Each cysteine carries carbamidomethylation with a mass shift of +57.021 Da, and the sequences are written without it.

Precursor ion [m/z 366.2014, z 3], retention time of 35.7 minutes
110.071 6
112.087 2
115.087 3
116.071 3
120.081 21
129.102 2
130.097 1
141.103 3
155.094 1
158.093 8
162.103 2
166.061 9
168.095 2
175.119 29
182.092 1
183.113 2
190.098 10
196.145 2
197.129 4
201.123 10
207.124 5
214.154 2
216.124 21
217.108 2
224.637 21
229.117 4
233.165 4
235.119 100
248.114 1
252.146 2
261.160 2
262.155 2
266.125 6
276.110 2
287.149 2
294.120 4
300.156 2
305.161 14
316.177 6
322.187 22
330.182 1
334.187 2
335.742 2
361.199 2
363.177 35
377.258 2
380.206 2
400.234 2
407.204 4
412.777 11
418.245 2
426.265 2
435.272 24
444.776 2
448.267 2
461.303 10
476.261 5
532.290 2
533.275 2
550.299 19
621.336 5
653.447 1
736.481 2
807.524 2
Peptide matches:
* PHQIADLFR (almost certain)
PTMs: none | Chemical formula: C50H77N15O13 | Monoisotopic mass: 1095.5825 Da | Backbone bonds with an ion: 7 of 8 | Order taken from the database: P1-H2
Annotation: 175.12: y1 | 322.19: y2 | 435.27: y3 | 550.30: y4 | 621.34: y5 | 235.12: b2 | 363.18: b3 | 182.09: b3²⁺ | 476.26: b4 | 158.09: y1-NH3 | 305.16: y2-NH3 | 418.25: y3-NH3 | 532.29: y4-H2O | 533.28: y4-NH3 | 217.11: b2-H2O | 207.12: a2 | 448.27: a4 | 201.12: int. DL-CO | 229.12: int. DL | 233.17: int. LF-CO | 261.16: int. LF | 266.13: int. HQ | 300.16: int. IAD | 110.07: imm(H) | 112.09: imm(R-NH3) | 120.08: imm(F)

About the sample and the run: Sample conditions: run type: standard. Fragmentation method: HCD. These are synthetic peptides, not a digest.